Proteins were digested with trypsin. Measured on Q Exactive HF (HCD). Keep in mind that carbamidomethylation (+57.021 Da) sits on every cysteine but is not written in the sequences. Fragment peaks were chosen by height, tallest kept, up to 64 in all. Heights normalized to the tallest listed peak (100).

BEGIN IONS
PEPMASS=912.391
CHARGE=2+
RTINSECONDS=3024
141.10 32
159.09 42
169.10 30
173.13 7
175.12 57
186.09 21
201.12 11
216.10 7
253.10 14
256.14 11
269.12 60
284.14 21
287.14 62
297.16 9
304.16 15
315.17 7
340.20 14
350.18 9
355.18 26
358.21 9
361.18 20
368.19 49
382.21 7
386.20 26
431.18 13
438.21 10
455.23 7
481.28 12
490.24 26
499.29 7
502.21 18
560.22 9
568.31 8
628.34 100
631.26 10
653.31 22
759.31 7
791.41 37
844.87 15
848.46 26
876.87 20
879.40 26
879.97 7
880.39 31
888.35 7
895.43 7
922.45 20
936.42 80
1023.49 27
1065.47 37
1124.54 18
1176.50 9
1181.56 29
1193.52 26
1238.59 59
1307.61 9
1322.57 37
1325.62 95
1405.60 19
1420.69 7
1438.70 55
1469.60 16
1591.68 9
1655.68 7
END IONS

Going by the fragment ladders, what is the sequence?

Precursor m/z 912.391, charge 2+, neutral mass 1822.767 Da.

y fragments, read from the C-terminus, starting with one water and one proton (19.018):
y1 175.12: +156.10 = R
y2 304.16: +129.04 = E
y3 490.24: +186.08 = W
y4 653.31: +163.07 = Y
y6 879.40: +226.09 = a gap that fits E + P (order open)
y7 936.42: +57.02 = G
y8 1065.47: +129.05 = E
y9 1193.52: +128.05 = Q
y10 1322.57: +129.05 = E
y11 1469.60: +147.03 = M(+15.99)
y12 1655.68: +186.08 = W
Last y -> MH+ (whole peptide): 168.09 = a gap that fits A + P (order open)

b ladder, starting at 1.007 for a proton, read from the N-terminus:
b2 169.10: +168.09 = a gap that fits A + P (order open)
b3 355.18: +186.08 = W
b4 502.21: +147.03 = M(+15.99)
b5 631.26: +129.05 = E
b6 759.31: +128.05 = Q
b7 888.35: +129.04 = E

Combined: {168.09}WM[+15.9949]EQEG{226.09}YWER. These steps give only the mass of each gap.

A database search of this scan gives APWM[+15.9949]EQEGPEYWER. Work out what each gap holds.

168.09: AP, 168.090 by calculation
226.09: PE, 226.095 by calculation
The peptide's calculated mass is 1822.762 Da.

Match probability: 0.99
Peak annotations:
- y1, 175.12
- y2, 304.16
- y3, 490.24
- y4, 653.31
- y6, 879.40
- y7, 936.42
- y8, 1065.47
- y9, 1193.52
- y10, 1322.57
- y11, 1469.60
- y12, 1655.68
- y13++, 876.87
- b2, 169.10
- b3, 355.18
- b4, 502.21
- b5, 631.26
- b6, 759.31
- b7, 888.35
- y2-NH3, 287.14
- y9-NH3, 1176.50
- y11-CH4SO, 1405.60
- y12-CH4SO, 1591.68
- y13-CH4SO++, 844.87
- b4-CH4SO, 438.21
- a2, 141.10
- precursor-CH4SO++, 880.39
- int PWM[+15.9949], 431.18
- int PWM[+15.9949]E, 560.22
- Imm-W, 159.09